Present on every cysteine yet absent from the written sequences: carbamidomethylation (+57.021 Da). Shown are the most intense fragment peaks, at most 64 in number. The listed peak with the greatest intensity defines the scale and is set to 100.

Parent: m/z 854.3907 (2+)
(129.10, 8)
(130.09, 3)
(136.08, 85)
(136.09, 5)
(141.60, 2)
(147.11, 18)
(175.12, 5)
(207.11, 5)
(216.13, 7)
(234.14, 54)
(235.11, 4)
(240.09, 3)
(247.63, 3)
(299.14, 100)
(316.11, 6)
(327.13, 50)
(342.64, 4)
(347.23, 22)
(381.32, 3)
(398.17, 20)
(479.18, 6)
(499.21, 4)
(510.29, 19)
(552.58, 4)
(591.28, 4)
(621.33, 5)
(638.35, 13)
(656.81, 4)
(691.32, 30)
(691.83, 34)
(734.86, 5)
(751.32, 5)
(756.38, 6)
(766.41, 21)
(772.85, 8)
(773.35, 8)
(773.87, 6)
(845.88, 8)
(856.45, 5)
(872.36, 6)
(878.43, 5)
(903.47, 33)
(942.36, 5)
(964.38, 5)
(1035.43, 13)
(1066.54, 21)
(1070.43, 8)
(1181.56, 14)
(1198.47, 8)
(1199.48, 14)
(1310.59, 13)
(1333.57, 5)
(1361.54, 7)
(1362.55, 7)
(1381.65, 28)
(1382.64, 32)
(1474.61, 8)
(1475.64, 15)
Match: YYAEDYHQQYLSK, probability 99%
Formula: C79H106N18O25
Precursor error: +5.4 ppm
Explained intensity: 81%
Backbone bonds with an ion: 12 of 12
Protein match: Mitochondrial peptide methionine sulfoxide reductase (MSRA, Q9UJ68)
Observed mass: 1706.767 Da
Peak annotations: 299.14 -> a2, 136.08 -> Imm-Y, 234.14 -> y2, 327.13 -> b2, 691.83 -> y11++ isotope, 903.47 -> y7, 691.32 -> y11++, 1381.65 -> y11, 347.23 -> y3, 1066.54 -> y8, 766.41 -> y6, 398.17 -> b3, 510.29 -> y4, 147.11 -> y1, 1181.56 -> y9, 1310.59 -> y10, 638.35 -> y5, 773.35 -> y12++ isotope, 129.10 -> y1-H2O, 1070.43 -> b8, 845.88 -> precursor-NH3++, 772.85 -> y12++, 1198.47 -> b9, 1474.61 -> b11, 216.13 -> y2-H2O, 1362.55 -> b10 isotope, 1361.54 -> b10, 479.18 -> internal YAED, 316.11 -> internal AED, 942.36 -> b7, 621.33 -> y5-NH3, 207.11 -> internal YA-CO, 591.28 -> y9++, 235.11 -> internal YA, 130.09 -> y1-NH3

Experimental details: Species of origin: Homo sapiens. Recorded for this sample: material: peripheral blood mononuclear cell nuclear extract; treatment: none (nuclear proteome); extract: nuclear extract, FASP digest; method: label-free, SAX fractionation; fraction: SAX pH 5. Tandem mass spectra were obtained by HCD.